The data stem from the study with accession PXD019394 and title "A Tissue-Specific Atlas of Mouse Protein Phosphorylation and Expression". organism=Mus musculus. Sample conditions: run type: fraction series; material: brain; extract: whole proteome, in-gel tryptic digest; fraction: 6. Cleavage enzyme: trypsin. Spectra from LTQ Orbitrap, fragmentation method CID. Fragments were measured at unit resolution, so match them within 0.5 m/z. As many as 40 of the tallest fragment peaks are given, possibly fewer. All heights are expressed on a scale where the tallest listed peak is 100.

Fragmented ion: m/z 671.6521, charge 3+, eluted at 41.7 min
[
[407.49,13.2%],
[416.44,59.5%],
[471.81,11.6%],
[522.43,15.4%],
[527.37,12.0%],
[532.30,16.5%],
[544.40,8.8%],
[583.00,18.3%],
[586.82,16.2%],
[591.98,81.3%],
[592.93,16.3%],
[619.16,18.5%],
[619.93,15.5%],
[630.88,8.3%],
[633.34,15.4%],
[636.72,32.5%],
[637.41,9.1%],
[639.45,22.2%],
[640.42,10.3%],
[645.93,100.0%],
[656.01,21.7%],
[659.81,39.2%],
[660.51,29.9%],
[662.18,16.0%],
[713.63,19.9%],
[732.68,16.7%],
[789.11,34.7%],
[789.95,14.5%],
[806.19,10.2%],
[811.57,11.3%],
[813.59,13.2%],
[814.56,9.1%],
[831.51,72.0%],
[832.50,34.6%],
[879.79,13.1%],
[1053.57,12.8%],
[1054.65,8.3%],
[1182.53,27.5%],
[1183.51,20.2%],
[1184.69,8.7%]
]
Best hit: VPSAGGGIGDGGQEPTTGNWR [good, 90%]
Modified residues: none
Formula: C84H129N27O31
Mass error: -0.2 ppm
Backbone bonds with an ion: 5 of 20
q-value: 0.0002
Source protein: Dynamin-1-like protein (Dnm1l, Q8K1M6)
Location: 570-590
Stretches of unproven order: V1-I8, G9-Q13, P15-T16, G18-R21
Annotated peaks: 416.44 -> y7++, 527.37 -> b13++, 532.30 -> y4, 583.00 -> b14-H2O++, 591.98 -> b14++, 633.34 -> y5, 639.45 -> b8, 831.51 -> y7, 832.50 -> y7 M+1, 1053.57 -> b13, 1054.65 -> b13 M+1, 1182.53 -> b14, 1183.51 -> b14 M+1